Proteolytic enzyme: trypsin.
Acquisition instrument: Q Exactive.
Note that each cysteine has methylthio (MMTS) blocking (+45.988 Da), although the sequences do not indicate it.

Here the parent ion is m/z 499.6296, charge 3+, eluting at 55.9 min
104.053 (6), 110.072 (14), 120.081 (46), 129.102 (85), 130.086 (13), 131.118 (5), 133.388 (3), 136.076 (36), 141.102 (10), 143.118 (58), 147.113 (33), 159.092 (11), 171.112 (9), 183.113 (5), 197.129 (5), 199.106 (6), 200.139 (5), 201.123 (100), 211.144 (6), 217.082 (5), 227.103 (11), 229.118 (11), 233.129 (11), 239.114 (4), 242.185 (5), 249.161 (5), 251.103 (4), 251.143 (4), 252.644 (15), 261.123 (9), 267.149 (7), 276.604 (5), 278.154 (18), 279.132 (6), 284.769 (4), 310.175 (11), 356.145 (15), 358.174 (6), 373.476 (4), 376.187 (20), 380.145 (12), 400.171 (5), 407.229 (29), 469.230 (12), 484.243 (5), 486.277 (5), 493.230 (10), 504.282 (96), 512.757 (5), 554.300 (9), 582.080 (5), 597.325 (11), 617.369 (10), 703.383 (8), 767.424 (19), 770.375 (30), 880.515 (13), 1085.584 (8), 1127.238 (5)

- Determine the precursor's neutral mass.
  1495.867 Da, which is the difference m/z − 1.00728 multiplied by 3.

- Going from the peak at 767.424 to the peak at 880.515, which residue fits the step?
  With a residue mass of 113.084, leucine or isoleucine (L/I) matches the gap of 113.091.

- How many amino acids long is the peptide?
  It contains 13 residues.

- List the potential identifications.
  GLLKPEELLPPYK 99%

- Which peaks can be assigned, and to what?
  129.10 = y1-18; 130.09 = y1-17; 136.08 = immonium Y; 143.12 = a2; 147.11 = y1; 171.11 = b2; 252.64 = y4^2; 310.18 = y2; 356.15 = int PEE; 358.17 = int PPY; 407.23 = y3; 469.23 = int PEEL; 484.24 = int KPEE; 504.28 = y4; 617.37 = y5; 767.42 = b7; 880.52 = b8; 1085.58 = y9

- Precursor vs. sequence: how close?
  Theoretical m/z 499.6289; mass error +1.3 ppm.

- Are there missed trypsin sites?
  There are none.